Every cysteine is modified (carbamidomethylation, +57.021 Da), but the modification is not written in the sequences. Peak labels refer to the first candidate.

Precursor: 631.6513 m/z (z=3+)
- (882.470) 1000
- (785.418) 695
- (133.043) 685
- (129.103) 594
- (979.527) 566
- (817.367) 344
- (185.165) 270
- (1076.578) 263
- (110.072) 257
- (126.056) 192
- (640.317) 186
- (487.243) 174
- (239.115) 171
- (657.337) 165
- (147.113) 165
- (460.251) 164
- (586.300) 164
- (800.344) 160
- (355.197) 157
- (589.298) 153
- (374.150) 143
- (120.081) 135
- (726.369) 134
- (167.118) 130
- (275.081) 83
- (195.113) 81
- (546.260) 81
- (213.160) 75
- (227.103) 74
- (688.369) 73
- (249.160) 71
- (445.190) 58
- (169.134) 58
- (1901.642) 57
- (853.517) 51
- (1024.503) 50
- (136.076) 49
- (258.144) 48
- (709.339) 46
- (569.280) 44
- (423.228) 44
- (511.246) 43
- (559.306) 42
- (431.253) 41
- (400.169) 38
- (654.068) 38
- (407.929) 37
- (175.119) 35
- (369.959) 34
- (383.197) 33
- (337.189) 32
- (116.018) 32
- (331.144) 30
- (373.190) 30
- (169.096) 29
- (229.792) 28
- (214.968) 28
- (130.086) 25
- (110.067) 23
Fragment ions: 129.103 -> y1-H2O, 130.086 -> y1-NH3, 133.043 -> immonium C(cam), 147.113 -> y1, 167.118 -> PP-CO internal, 185.165 -> a2, 195.113 -> PP internal, 213.160 -> b2, 258.144 -> y2-NH3, 275.081 -> CN internal, 331.144 -> VAC internal, 373.190 -> b3, 374.150 -> CNV internal, 423.228 -> PPVE internal, 445.190 -> CNVA internal, 460.251 -> y4, 487.243 -> b4, 569.280 -> b5-NH3, 586.300 -> b5, 589.298 -> y5, 640.317 -> b6-NH3, 657.337 -> b6, 688.369 -> y6, 785.418 -> y7, 800.344 -> b7-NH3, 817.367 -> b7, 882.470 -> y8, 979.527 -> y9, 1076.578 -> y10
ID: VLCNVACPPPPVEGQQK
Est. probability: 99%
PTMs: only the fixed ones
Formula: C81H133N23O25S2
Protein match: Protein virilizer homolog (VIRMA, Q69YN4)
Protein positions: 936-952
Species: Homo sapiens
Precursor neutral mass: 1891.932 Da
Stretches of unproven order: V1-L2, G14-Q16

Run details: Taxonomy: Homo sapiens. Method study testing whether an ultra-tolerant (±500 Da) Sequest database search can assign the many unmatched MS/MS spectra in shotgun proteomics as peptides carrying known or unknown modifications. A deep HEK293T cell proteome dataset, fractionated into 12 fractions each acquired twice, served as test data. Sample details: strain: HEK293T; material: cells; method: Q Exactive, data-dependent MS/MS. The proteins had been digested by trypsin. MS2 fragmentation method: HCD.